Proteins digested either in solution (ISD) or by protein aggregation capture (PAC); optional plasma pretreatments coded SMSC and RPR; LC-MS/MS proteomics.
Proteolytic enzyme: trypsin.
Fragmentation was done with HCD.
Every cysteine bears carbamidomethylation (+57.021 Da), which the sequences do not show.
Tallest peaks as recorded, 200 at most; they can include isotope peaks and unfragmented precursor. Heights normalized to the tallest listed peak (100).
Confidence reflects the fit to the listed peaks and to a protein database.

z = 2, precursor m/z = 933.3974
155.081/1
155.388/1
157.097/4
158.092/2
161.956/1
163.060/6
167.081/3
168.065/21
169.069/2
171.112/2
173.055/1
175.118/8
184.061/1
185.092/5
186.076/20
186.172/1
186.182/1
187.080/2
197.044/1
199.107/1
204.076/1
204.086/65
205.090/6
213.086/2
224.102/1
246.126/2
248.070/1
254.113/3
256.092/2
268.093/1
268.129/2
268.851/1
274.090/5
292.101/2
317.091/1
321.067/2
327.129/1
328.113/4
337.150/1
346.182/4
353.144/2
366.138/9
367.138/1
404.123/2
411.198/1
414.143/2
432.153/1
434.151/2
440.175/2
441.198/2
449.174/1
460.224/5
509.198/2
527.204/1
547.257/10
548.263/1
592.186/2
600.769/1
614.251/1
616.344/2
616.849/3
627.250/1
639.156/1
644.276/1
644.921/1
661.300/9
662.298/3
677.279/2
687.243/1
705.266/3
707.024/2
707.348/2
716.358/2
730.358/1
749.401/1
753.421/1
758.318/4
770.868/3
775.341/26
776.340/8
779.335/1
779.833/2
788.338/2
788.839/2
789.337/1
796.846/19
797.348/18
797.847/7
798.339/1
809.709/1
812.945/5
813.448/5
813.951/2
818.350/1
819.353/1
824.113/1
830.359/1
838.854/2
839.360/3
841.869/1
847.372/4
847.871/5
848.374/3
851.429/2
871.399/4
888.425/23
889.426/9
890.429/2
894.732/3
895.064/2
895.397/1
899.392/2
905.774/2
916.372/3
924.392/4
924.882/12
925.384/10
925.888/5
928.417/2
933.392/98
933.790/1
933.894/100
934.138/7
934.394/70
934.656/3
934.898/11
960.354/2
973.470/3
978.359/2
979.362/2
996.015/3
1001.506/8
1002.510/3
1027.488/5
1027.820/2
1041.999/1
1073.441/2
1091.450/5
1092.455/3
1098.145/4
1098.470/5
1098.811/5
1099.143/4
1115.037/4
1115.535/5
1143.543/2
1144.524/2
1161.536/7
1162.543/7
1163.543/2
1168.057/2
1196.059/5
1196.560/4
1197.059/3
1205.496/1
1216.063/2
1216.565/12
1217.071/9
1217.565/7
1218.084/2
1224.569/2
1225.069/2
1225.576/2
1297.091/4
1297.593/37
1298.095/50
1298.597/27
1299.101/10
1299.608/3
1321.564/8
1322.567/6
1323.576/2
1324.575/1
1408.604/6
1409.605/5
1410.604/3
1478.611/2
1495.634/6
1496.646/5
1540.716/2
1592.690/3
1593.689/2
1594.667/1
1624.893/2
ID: GDTPSSCCIINNSNGNR
Certainty: secure
Modifications: only the fixed ones; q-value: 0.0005; Residues the ladder does not order: G1-D2, G15-N16
Explained peaks:
y1: 175.118
y3: 346.182
y4: 460.224
y5: 547.257
y6: 661.300
y7: 775.341
y8: 888.425
y9: 1001.506
y10: 1161.536
y11: 1321.564
y12: 1408.604
y13: 1495.634
y14: 1592.690
y14^2+: 796.846
y15^2+: 847.372
b2: 173.055
b9: 978.359
b10: 1091.450
b11: 1205.496
y1-NH3: 158.092
y6-NH3: 644.276
y7-NH3: 758.318
y8-NH3: 871.399
y13-NH3: 1478.611
y14-NH3^2+: 788.338
y15-NH3^2+: 838.854
b3-H2O: 256.092
b4-H2O: 353.144
b5-H2O: 440.175
b6-H2O: 527.204
b7-H2O: 687.243
b9-H2O: 960.354
b10-H2O: 1073.441
precursor-H2O^2+: 924.392
precursor-NH3^2+: 924.882
precursor^2+: 933.392
int. PSSC: 432.153
int. CCI: 434.151
int. PSSCC: 592.186
int. PSSCCI: 705.266
y5 isotope: 548.263
y6 isotope: 662.298
y7 isotope: 776.340
y14-NH3^2+ isotope: 788.839
y14-NH3^2+ 2nd isotope: 789.337
y14^2+ isotope: 797.348
y14^2+ 2nd isotope: 797.847
y15-NH3^2+ isotope: 839.360
y15^2+ isotope: 847.871
y15^2+ 2nd isotope: 848.374
y8 isotope: 889.426
y8 2nd isotope: 890.429
precursor-NH3^2+ isotope: 925.384
precursor-NH3^2+ 2nd isotope: 925.888
precursor^2+ isotope: 933.894
precursor^2+ 2nd isotope: 934.394
precursor^2+ 3rd isotope: 934.898
b9 isotope: 979.362
y9 isotope: 1002.510
b10 isotope: 1092.455
y10 isotope: 1162.543
y10 2nd isotope: 1163.543
y11 isotope: 1322.567
y11 2nd isotope: 1323.576
y11 3rd isotope: 1324.575
y12 isotope: 1409.605
y12 2nd isotope: 1410.604
y13 isotope: 1496.646
y14 isotope: 1593.689